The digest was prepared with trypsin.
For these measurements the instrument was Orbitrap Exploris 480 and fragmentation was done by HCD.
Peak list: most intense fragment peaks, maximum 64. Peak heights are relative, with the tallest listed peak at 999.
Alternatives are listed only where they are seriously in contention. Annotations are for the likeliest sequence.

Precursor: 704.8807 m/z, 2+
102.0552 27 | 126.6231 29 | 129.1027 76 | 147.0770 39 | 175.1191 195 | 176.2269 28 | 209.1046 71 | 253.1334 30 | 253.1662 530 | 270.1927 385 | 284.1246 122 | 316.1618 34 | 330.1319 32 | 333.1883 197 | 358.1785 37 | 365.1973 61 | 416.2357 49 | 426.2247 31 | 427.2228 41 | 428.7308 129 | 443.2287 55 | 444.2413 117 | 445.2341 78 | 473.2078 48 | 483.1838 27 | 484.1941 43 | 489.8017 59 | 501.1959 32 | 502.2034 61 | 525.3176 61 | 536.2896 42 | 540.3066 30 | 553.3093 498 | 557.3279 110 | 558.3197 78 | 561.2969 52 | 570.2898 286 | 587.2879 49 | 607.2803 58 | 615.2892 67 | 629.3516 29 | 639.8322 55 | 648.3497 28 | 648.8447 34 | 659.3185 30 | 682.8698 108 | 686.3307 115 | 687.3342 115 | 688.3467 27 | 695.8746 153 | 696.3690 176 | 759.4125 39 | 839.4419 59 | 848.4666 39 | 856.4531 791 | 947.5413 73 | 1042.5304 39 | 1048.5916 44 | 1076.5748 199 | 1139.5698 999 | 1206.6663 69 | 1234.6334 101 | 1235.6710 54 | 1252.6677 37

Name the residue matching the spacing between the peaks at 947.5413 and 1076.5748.
Observed difference: 129.0335. Matching residue: glutamate (E). Residue mass: 129.0426.

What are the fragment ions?
175.12 y1 +R, 333.19 y3 +SA, 561.30 y5 +VE, 856.45 y8 +PPT, 428.73 y8 2+, 1139.57 y11 +PGE, 570.29 y11 2+, 270.19 b2 +LR, 553.31 b5 +PGE, 848.47 b8 +PPT, 947.54 b9 +V, 1076.57 b10 +E, 1234.63 b12 +SA, 316.16 y3-NH3, 639.83 y12-NH3 2+, 253.17 b2-NH3, 536.29 b5-NH3, 525.32 a5, 695.87 prec-H2O 2+, 696.37 prec-NH3 2+, 284.12 PGE internal, 102.06 imm. E

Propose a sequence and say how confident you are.
LRPGEPPTVESAR (prob. 99%)

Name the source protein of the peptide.
DNA-directed RNA polymerase subunit beta (rpoB, A0A1M4YWV7, Desulfofundulus australicus), residues 237 to 249; the same sequence is also encoded elsewhere (other genes: 2).